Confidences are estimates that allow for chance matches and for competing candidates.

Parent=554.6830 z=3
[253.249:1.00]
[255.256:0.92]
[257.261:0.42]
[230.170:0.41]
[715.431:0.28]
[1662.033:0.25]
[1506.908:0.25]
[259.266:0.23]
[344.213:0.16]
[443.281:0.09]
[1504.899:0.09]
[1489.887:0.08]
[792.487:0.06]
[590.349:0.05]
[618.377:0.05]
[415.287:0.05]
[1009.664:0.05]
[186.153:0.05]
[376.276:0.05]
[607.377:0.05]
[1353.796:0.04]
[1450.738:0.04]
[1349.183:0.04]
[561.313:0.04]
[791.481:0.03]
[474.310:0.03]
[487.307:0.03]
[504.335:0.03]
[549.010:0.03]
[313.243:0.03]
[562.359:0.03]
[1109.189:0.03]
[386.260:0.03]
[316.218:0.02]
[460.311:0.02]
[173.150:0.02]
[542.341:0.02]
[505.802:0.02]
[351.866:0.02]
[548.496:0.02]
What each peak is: 230.170 -> whole tag | 316.218 -> a1 | 344.213 -> b1 | 376.276 -> y1 | 415.287 -> a2 | 443.281 -> b2 | 474.310 -> b4++ | 487.307 -> y2-NH3 | 504.335 -> y2 | 549.010 -> p-NH3+++ | 562.359 -> a3 | 590.349 -> b3 | 618.377 -> y3 | 715.431 -> y4 | 1662.033 -> p
Ranked matches: {"(tmt)-NVFK(tmt)PNQK(tmt)": "99%"}
Elemental formula: C68[13C]12H131N16[15N]3O18
Theoretical neutral mass: 1661.0233 Da
Precursor error: +2.3 ppm
Intensity explained: 30%
Backbone bonds with an ion: 7 of 7
Organism: Pisum sativum
Order taken from the database: none

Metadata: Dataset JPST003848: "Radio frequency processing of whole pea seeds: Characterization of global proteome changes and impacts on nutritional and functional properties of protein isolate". organism=Lathyrus oleraceus subsp. oleraceus. Experimental condition: material: seed protein isolate. Peptides were generated by digestion with trypsin. Acquired on Q Exactive.